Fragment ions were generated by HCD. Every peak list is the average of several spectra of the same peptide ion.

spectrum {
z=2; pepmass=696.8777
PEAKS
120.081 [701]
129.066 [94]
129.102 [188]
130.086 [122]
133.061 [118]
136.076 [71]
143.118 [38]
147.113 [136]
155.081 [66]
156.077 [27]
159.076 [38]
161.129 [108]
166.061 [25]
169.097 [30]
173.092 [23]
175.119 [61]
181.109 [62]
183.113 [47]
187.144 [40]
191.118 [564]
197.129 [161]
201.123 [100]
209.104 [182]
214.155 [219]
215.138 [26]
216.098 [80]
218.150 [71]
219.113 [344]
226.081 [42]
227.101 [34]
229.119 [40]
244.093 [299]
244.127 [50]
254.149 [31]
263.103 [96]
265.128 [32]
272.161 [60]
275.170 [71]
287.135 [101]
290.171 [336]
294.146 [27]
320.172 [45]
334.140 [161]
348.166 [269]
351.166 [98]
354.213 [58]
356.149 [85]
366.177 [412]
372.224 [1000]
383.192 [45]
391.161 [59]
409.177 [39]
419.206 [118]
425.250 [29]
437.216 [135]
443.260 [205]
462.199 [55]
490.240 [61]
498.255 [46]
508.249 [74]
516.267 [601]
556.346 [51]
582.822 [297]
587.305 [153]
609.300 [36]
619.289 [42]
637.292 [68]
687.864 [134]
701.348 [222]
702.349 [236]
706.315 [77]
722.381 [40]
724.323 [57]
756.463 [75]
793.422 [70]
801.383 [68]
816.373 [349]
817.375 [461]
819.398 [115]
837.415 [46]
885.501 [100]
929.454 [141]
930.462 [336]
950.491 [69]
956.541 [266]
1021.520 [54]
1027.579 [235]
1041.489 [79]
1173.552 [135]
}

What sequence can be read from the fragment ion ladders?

The precursor's neutral mass is 1391.741 Da, given m/z 696.8777 and charge 2+.

y series, reading in from the C-terminus, initial value water plus a proton (19.018):
y1 147.113: +128.095 = K
y2 218.150: +71.037 = A
y3 275.170: +57.020 = G
y4 372.224: +97.054 = P
y5 443.260: +71.036 = A
y6 556.346: +113.086 = L/I
y8 756.463: +200.117 = a gap (could be L/I + S, or T + V, in either order)
y9 885.501: +129.038 = E
y10 956.541: +71.040 = A
y11 1027.579: +71.038 = A
From the last y ion to the whole peptide (MH+): 365.17 = a gap that this step does not resolve

b-ion series, N-terminus onward, starting at 1.007 (a proton):
b2 229.119: +228.112 = a gap (could be D + L/I, or E + V, or M + P, in either order)
b3 366.177: +137.058 = H
b4 437.216: +71.039 = A
b5 508.249: +71.033 = A
b6 637.292: +129.043 = E
b7 724.323: +87.031 = S
b8 837.415: +113.092 = L/I
b9 950.491: +113.076 = L/I
b10 1021.520: +71.029 = A

What the steps support is [228.112 Da]HAAESLLAPGAK; they leave the rest open. L is written for L/I.

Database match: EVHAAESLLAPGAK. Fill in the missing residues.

- EV: calculated 228.111, observed 228.112
The whole peptide comes to 1391.741 Da, against 1391.741 measured.

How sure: very strong, 99%
Matched peaks: 129.102 = y1-H2O, 130.086 = y1-NH3, 147.113 = y1, 201.123 = a2, 218.150 = y2, 229.119 = b2, 275.170 = y3, 348.166 = b3-H2O, 354.213 = y4-H2O, 366.177 = b3, 372.224 = y4, 409.177 = int(HAAE), 419.206 = b8 2+, 437.216 = b4, 443.260 = y5, 490.240 = b5-H2O, 508.249 = b5, 556.346 = y6, 582.822 = y12 2+, 609.300 = a6, 619.289 = b6-H2O, 637.292 = b6, 687.864 = parent-H2O 2+, 706.315 = b7-H2O, 724.323 = b7, 756.463 = y8, 819.398 = b8-H2O, 837.415 = b8, 885.501 = y9, 950.491 = b9, 956.541 = y10, 1021.520 = b10, 1027.579 = y11